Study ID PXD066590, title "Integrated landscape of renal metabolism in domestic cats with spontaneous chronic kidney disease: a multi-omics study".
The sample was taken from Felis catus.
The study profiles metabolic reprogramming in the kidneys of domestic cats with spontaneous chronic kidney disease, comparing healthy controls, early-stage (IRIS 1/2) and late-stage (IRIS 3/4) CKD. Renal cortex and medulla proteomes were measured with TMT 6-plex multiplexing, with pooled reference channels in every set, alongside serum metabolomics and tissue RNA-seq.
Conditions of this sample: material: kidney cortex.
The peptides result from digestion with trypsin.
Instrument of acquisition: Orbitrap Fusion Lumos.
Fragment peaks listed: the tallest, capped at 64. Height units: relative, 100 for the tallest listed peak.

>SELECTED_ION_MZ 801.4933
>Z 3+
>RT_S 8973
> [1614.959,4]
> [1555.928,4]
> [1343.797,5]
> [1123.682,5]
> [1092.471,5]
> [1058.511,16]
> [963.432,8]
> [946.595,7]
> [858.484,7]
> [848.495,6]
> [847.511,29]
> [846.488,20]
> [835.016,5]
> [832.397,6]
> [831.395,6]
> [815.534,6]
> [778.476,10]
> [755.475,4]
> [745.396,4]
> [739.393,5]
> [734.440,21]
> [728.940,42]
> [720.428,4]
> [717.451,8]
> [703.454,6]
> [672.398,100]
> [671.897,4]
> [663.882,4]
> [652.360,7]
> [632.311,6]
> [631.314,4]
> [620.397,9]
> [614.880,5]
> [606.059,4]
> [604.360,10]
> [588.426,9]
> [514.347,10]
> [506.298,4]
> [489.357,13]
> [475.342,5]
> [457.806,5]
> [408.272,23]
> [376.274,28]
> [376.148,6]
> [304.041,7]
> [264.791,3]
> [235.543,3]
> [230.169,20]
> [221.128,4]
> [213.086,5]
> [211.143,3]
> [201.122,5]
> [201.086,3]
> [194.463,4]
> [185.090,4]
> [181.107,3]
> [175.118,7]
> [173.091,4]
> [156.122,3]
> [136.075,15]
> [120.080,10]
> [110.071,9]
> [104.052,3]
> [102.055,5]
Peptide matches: {"[+229.1629]-K[+229.1629]LDVLSNDLVINMLK[+229.1629]": "almost certain, 99%"}
Mods: a TMT 6/10/11-plex tag on the N-terminus, a TMT 6/10/11-plex tag on K1 and a TMT 6/10/11-plex tag on K15; Chemical formula: C100[13C]12H195N22[15N]3O29S; Explained intensity: 53%; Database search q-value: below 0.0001; From protein: Fructose-1,6-bisphosphatase 1 (FBP1, A0ABI7WF20); Precursor neutral mass: 2401.458 Da; Order not fixed by the main ion series: K1-D3, S6-N7
Fragment matches:
104.052,immonium M
201.122,int. LS
230.169,intact tag
376.274,y(1)+
408.272,b(3)++
457.806,b(4)++
489.357,y(2)+
514.347,b(5)++
614.880,b(7)++
620.397,y(3)+
663.882,b(8)-NH3++
672.398,b(8)++
720.428,b(9)-NH3++
728.940,b(9)++
734.440,y(4)+
778.476,b(10)++
815.534,b(3)+
835.016,b(11)++
946.595,y(6)+
1343.797,b(8)+
1555.928,b(10)+